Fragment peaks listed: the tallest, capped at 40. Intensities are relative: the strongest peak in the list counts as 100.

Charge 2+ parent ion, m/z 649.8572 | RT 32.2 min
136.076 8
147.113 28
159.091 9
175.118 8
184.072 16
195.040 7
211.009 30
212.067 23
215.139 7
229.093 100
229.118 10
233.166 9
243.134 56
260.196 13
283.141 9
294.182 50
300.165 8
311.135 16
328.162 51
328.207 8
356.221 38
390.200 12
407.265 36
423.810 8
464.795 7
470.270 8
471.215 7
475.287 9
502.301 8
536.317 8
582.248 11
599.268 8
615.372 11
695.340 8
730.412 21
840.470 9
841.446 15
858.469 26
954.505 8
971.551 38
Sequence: NNVIQDLNQIK
Estimated probability: 0.99
PTMs: none
Elemental formula: C55H95N17O19
Theoretical neutral mass: 1297.6990 Da
Matched intensity: 48%
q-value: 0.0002
Assignments: 229.093 [b(2)] | 328.162 [b(3)] | 971.551 [y(8)] | 147.113 [y(1)] | 858.469 [y(7)] | 212.067 [b(2)-NH3] | 730.412 [y(6)] | 311.135 [b(3)-NH3] | 841.446 [y(7)-NH3] | 260.196 [y(2)] | 229.118 [int(DL)] | 840.470 [y(7)-H2O] | 300.165 [a(3)] | 502.301 [y(4)]

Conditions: The sample: organism: Plasmodium falciparum. Digested with trypsin. The spectra were recorded with HCD fragmentation.